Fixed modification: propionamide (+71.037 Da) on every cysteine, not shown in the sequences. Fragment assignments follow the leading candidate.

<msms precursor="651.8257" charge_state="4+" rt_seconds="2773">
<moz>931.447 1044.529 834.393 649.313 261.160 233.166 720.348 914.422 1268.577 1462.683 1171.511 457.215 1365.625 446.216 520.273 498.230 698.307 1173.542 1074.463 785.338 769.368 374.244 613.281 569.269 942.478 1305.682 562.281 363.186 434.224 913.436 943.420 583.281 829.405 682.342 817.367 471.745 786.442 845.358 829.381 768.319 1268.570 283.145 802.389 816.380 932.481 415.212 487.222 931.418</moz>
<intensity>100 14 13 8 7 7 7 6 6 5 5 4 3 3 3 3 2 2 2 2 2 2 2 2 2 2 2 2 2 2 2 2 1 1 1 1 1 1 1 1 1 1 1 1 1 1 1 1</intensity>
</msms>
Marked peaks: 446.216: y3, 583.281: y4, 682.342: y5, 769.368: y6, 943.420: y7, 1074.463: y8, 1171.511: y9, 1268.570: y10, 1365.625: y11, 1462.683: y12, 720.348: b19^3
Ranked matches: {"TVTIENHPHLPPPPMCSVHPCR": 0.90}
Modifications: only the fixed ones | Chemical formula: C113H178N34O31S3 | Calculated mass: 2603.2559 Da | Explained intensity: 14% | Taxon: Homo sapiens | Order not shown by the fragments: T1-L10, P20-R22

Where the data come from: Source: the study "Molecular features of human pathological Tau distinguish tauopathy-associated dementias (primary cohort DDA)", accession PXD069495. The sample was obtained from Homo sapiens. Conditions of this sample: material: cerebral cortex; clinical group: chronic traumatic encephalopathy; extract: sarkosyl-insoluble fraction. Proteins were subjected to digestion with trypsin. MS used: timsTOF Pro.